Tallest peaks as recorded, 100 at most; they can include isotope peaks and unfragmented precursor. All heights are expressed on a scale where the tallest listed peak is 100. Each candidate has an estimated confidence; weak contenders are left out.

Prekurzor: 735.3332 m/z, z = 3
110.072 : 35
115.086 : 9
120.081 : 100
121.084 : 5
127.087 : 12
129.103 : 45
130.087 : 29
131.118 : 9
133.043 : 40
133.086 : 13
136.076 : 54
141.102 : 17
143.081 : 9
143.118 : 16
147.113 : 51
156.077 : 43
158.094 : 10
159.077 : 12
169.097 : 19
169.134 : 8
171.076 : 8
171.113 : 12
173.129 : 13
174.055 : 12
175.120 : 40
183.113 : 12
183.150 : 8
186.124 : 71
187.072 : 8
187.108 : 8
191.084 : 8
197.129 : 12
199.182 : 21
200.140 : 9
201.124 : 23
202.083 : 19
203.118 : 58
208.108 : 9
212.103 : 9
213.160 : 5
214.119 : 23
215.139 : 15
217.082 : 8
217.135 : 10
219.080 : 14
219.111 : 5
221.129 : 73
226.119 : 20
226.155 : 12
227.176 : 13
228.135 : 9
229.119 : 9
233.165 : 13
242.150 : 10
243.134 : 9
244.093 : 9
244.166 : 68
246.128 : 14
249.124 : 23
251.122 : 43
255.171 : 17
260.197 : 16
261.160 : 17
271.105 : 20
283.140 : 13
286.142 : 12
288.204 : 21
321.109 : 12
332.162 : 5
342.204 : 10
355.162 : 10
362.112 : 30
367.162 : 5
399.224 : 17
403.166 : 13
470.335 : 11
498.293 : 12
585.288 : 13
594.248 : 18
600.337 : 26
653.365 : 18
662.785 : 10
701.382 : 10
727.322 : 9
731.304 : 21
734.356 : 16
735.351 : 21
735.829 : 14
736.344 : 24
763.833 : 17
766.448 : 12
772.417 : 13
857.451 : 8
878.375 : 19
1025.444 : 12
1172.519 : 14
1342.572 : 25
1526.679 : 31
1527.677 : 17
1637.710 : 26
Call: FMTGIQPQEFFFHC(+57.02)MAGR
Confidence: 0.90
Monoisotopic mass: 2202.9802 Da; Error: -1.1 ppm; Explained intensity: 24%; Backbone bonds with an ion: 7 of 17; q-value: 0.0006; Precursor neutral mass: 2202.978 Da
Ion assignments:
- y1, 175.120
- y5, 594.248
- y6, 731.304
- y7, 878.375
- y8, 1025.444
- y9, 1172.519
- y12, 1526.679
- y12(2+), 763.833
- y1-NH3, 158.094
- y13-NH3, 1637.710
- a2, 251.122
- int(PQE), 355.162
- Imm-H, 110.072
- Imm-F, 120.081
- Imm-C(cam), 133.043
- Imm-F M+1, 121.084
- y12 M+1, 1527.677

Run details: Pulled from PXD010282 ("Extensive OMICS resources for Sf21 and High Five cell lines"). The study covers Spodoptera frugiperda and Trichoplusia ni. The sample: strain: Sf21; material: cells; extract: tryptic peptides, high pH reversed-phase prefractionated; method: MaxQuant Andromeda peak list, HCD FTMS. Enzyme: trypsin. Fragment m/z values are singly charged equivalents where a charge could be assigned, and as recorded otherwise.